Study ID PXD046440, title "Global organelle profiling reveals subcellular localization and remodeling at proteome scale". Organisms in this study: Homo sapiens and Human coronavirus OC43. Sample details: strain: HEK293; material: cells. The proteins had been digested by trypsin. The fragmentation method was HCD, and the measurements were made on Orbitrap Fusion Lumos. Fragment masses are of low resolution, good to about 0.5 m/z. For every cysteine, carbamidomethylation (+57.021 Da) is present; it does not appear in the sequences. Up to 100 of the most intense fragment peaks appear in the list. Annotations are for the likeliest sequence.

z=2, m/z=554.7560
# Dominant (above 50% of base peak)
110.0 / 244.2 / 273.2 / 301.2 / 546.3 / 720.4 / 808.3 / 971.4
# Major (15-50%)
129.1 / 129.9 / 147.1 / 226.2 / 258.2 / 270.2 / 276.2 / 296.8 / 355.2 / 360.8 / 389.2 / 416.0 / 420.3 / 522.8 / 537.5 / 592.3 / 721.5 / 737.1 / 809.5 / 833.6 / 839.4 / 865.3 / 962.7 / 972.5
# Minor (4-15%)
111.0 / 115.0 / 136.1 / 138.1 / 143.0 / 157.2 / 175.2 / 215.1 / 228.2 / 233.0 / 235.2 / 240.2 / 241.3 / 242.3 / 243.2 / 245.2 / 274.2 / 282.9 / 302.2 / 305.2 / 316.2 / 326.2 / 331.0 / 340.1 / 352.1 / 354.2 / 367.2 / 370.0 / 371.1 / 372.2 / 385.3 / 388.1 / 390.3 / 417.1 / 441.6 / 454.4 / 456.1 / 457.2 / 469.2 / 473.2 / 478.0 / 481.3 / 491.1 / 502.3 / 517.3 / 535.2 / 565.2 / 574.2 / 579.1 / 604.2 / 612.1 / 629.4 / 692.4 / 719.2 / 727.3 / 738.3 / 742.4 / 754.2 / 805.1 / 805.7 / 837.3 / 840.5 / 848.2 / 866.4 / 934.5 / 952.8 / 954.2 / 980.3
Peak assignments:
147.1: y1 +K
244.2: y2 +P
372.2: y3 +Q
574.2: y5 +SD
808.3: y7 +SF
971.4: y8 +Y
301.2: b2 +HY
388.1: b3 +S
535.2: b4 +F
737.1: b6 +SD
865.3: b7 +Q
129.1: y1-H2O
226.2: y2-H2O
354.2: y3-H2O
355.2: y3-NH3
469.2: y4-H2O
370.0: b3-H2O
517.3: b4-H2O
604.2: b5-H2O
719.2: b6-H2O
273.2: a2
136.1: Imm-Y
738.3: b6+i
809.5: y7+i
866.4: b7+i
972.5: y8+i
Best match: HYSFSDQPK (99%)
Mods: none | Monoisotopic mass: 1107.4985 Da | Precursor mass error: -1.0 ppm | Share of listed intensity explained: 39% | Cleavages seen: 7 of 8 | From protein: Rho GTPase-activating protein SYDE2 (SYDE2, Q5VT97) | Protein positions: 665-673 | Organism: Homo sapiens | Measured neutral mass: 1107.497 Da